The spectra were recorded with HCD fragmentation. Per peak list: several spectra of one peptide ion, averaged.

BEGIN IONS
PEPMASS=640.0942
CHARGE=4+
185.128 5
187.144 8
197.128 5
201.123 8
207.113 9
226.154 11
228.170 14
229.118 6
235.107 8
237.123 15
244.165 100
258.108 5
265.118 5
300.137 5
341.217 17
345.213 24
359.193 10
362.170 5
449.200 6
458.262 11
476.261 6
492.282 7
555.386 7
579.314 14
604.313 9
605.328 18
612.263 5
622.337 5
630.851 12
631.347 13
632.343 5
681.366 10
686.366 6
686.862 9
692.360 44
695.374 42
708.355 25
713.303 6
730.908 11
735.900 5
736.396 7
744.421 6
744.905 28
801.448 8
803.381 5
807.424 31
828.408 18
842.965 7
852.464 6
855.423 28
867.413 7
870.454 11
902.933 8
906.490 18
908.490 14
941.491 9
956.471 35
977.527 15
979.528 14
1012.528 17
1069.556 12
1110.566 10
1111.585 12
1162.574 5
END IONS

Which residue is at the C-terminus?
Lysine [K].

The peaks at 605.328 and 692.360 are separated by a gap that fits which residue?
The separation is 87.032, consistent with serine (S) at residue mass 87.032.

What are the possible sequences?
- VKTLLNDKGYQEVITYSFVDPK, 99%

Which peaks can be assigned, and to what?
201.123 is internal EV-CO, 207.113 is internal SF-CO, 226.154 is y2-H2O+, 228.170 is b2+, 229.118 is internal EV, 235.107 is internal SF, 237.123 is internal TY-CO, 244.165 is y2+, 258.108 is internal QE, 265.118 is internal TY, 341.217 is internal LLN, 359.193 is y3+, 362.170 is internal FVD, 449.200 is internal SFVD, 458.262 is y4+, 555.386 is b5+, 605.328 is y5+, 622.337 is b11-NH3++, 630.851 is b11++, 631.347 is b11++ isotope, 686.366 is b12-H2O++, 686.862 is b12-NH3++, 692.360 is y6+, 695.374 is b12++, 735.900 is b13-H2O++, 736.396 is b13-NH3++, 744.905 is b13++, 801.448 is b14++, 842.965 is b15-H2O++, 855.423 is y7+, 956.471 is y8+, 1069.556 is y9+

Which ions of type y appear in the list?
y2, y3, y4, y5, y6, y7, y8 and y9.